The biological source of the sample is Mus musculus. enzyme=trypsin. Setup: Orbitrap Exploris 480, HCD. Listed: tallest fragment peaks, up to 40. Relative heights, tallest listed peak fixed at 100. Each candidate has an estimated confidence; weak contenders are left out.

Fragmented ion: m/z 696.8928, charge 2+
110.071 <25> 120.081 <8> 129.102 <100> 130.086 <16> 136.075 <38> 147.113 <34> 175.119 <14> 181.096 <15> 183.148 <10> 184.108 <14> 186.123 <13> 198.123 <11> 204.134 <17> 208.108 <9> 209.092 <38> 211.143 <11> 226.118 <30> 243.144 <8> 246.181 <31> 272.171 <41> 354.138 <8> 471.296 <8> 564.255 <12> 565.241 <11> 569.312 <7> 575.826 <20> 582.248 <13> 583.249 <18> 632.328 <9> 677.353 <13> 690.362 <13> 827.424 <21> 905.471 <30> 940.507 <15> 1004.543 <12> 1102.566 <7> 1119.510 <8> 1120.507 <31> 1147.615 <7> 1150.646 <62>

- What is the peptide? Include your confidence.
  NKPILHTDLDVK (99%)

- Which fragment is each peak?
  110.071: imm. H, 129.102: y1-H2O, 130.086: y1-NH3, 147.113: y1, 226.118: b2-NH3, 243.144: b2, 246.181: y2, 354.138: int(HTD), 575.826: y10++, 690.362: y6, 827.424: y7, 940.507: y8, 1147.615: b10, 1150.646: y10

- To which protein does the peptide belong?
  CCR4-NOT transcription complex subunit 1 (Cnot1, Q6ZQ08), residues 1206 to 1217.

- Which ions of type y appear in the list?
  y1, y2, y6, y7, y8 and y10.